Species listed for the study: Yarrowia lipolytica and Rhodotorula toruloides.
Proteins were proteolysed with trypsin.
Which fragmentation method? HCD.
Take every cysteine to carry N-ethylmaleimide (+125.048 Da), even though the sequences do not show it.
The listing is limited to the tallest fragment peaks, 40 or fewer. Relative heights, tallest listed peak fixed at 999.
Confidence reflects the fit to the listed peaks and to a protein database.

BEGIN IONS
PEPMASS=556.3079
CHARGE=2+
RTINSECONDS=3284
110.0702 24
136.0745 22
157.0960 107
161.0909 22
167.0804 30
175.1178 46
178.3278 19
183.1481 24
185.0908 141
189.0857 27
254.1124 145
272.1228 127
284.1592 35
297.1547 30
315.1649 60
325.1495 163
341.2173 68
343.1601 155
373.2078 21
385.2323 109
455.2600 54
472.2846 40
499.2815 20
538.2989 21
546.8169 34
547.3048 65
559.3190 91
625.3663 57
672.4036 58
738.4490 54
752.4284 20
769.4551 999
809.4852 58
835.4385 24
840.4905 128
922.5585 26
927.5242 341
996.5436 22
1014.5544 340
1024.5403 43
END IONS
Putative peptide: PSSAPLSSPLR, probability 99%
Modifications: none; Monoisotopic mass: 1110.6033 Da; Cleavages seen: 8 of 10; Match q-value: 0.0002; Peptide ends: one end was not made by the enzyme; Order taken from the database: S8-L10
Identified fragments:
mz,ion
157.0960,a2
167.0804,b2-H2O
175.1178,y1
185.0908,b2
254.1124,b3-H2O
272.1228,b3
315.1649,a4
325.1495,b4-H2O
343.1601,b4
385.2323,y7²⁺
455.2600,y4-NH3
472.2846,y4
547.3048,p-H2O²⁺
559.3190,y5
672.4036,y6
752.4284,y7-NH3
769.4551,y7
840.4905,y8
927.5242,y9
996.5436,y10-H2O
1014.5544,y10